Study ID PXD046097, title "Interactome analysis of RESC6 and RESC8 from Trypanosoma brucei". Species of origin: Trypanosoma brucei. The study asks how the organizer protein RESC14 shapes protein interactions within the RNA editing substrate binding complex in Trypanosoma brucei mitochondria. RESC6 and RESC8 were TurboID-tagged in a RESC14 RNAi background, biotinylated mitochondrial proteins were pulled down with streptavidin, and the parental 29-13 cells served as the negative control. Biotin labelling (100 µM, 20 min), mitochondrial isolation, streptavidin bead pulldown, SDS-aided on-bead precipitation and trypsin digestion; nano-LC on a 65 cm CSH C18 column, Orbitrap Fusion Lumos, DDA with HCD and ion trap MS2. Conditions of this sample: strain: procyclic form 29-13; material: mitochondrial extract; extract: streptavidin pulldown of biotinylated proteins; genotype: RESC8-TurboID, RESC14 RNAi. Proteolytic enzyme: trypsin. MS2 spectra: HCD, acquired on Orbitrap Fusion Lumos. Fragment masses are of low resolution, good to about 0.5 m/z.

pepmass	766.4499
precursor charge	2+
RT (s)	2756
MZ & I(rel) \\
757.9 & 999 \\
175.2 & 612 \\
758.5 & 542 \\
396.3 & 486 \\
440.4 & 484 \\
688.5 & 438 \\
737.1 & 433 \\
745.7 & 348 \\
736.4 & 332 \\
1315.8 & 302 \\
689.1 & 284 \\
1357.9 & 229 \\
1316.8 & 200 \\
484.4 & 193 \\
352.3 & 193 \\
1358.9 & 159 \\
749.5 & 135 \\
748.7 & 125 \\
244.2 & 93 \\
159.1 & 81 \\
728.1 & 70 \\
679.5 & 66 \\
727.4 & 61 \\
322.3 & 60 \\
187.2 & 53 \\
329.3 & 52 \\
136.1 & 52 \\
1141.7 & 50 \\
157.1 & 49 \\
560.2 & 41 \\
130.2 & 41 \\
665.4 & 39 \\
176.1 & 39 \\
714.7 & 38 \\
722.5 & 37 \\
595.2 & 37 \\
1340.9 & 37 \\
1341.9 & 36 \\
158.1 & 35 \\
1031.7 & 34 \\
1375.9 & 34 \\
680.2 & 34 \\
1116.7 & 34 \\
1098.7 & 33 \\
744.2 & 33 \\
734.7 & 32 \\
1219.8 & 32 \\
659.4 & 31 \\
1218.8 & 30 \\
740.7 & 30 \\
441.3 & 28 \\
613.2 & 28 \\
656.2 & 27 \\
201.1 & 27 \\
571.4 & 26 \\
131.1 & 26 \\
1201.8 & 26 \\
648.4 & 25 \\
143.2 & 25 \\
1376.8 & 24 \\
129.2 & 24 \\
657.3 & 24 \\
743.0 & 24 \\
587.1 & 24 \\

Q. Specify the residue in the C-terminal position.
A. Arginine (R).

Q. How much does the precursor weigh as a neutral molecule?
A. Subtract 1.00728 from the m/z and multiply the result by 2: 1530.885 Da.

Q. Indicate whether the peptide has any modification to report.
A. No, nothing to report.

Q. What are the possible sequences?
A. SVGIGAYLNRIGRR
How sure: near certain, 99%

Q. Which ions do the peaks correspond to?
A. y1+ 175.2; b2+ 187.2; b3+ 244.2; b7+ 648.4; b10+ 1031.7; b12+ 1201.8; b13+ 1357.9; y1-H2O+ 157.1; y4-NH3+ 484.4; b5-H2O+ 396.3; b13-NH3+ 1340.9; a2+ 159.1; a4+ 329.3; a11+ 1116.7; precursor-H2O++ 757.9; immonium Y 136.1; b13-NH3+ isotope 1341.9; b13+ isotope 1358.9

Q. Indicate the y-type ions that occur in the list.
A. y1.

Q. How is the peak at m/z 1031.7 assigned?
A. The ion at m/z 1031.7 is b10+, corresponding to the first 10 residues (SVGIGAYLNR), charge 1+.

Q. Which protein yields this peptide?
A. Acetyl-CoA carboxylase, putative (Tb08.10K10.720, Q57YR7), residues 1677 to 1690.

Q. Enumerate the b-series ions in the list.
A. b2, b3, b7, b10, b12 and b13.